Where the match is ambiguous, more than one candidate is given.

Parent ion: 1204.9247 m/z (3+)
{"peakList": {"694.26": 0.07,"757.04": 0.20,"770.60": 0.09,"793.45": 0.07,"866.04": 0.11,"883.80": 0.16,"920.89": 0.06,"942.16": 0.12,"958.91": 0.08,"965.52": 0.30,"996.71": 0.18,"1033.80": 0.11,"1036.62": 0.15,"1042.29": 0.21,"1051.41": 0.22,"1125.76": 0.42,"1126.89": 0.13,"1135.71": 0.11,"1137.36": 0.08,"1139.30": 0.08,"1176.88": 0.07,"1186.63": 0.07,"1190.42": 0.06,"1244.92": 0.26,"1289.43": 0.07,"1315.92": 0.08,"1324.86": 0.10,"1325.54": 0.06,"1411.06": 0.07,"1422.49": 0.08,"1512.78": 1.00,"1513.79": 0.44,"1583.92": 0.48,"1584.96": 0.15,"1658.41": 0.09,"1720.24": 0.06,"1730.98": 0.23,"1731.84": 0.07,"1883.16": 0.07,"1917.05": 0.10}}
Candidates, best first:
#1 ARDAVGTVLLEPIM[+15.9949]DVSVFAPSEYAGDVM[+15.9949]GDLSR (prob. 90%)
Chemical formula: C156H250N40O54S2 | Calculated monoisotopic mass: 3611.7488 Da | Error: +1.0 ppm | Explained intensity: 87% | Backbone bonds with an ion: 11 of 33 | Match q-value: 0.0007 | Source protein: Elongation factor G (fusA, Q4AAQ6)
Matched peaks:
mz,ion
793.45,y(7)
965.52,y(9)
1036.62,y(10)
1512.78,y(14)
757.04,y(14)++
1583.92,y(15)
1730.98,y(16)
866.04,y(16)++
1917.05,y(18)
958.91,y(18)++
1244.92,y(23)++
1422.49,y(26)++
770.60,b(8)
996.71,b(10)
1125.76,b(11)
1883.16,b(18)
942.16,b(18)++
1051.41,b(20)++
1289.43,b(24)++
1324.86,b(25)++
1411.06,b(27)++
1720.24,b(33)++
1042.29,b(20)-H2O++
1315.92,b(25)-H2O++
883.80,b(17)-H2O++ or b(9)
1126.89,b(11) isotope
1513.79,y(14) isotope
1584.96,y(15) isotope
1731.84,y(16) isotope

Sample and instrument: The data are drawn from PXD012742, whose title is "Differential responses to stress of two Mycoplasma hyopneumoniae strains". Species in the dataset: Mesomycoplasma hyopneumoniae J and Mesomycoplasma hyopneumoniae 7448. Conditions of this sample: strain: 7448; treatment: control (no stress). The proteins were cleaved with trypsin. Spectra were recorded on LTQ Orbitrap Elite using CID fragmentation. The fragment scans are low resolution (about ±0.5 m/z).